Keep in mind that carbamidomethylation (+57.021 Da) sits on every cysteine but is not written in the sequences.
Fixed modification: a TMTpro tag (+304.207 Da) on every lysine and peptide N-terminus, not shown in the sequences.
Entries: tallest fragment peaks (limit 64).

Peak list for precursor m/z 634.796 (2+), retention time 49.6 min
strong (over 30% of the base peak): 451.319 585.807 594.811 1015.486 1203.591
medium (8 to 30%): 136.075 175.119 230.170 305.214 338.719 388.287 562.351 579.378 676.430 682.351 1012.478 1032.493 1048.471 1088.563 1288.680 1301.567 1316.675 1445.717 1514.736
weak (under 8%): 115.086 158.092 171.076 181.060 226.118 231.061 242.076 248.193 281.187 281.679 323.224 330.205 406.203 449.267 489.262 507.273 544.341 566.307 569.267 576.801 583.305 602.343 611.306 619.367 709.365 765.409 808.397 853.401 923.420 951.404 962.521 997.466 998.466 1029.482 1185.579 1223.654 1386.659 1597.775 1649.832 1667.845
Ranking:
1) S(ph)DLYSSGR | 0.99
Mods: phosphorylation on S1 | Calculated mass: 1267.5770 Da | Share of listed intensity explained: 19% | Bonds covered: 4 of 7 | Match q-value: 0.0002 | Neutral mass: 1267.577 Da
Ions assigned: 585.81 precursor-98(2+), 682.35 y6, 175.12 y1, 305.21 intact tag, 136.08 imm Y, 489.26 b2-98, 158.09 y1-17, 765.41 b4-98, 569.27 y5, 602.34 b3-98, 406.20 y4

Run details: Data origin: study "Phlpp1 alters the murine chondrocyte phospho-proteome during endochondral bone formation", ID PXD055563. The sample was taken from Mus musculus. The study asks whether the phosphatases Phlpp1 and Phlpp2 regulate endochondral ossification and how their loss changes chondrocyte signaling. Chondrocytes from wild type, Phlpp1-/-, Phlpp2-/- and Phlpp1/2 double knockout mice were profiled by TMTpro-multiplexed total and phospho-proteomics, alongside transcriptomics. Enzymatic digestion was performed using trypsin. The mass spectrometer used for acquisition was Orbitrap Fusion Lumos.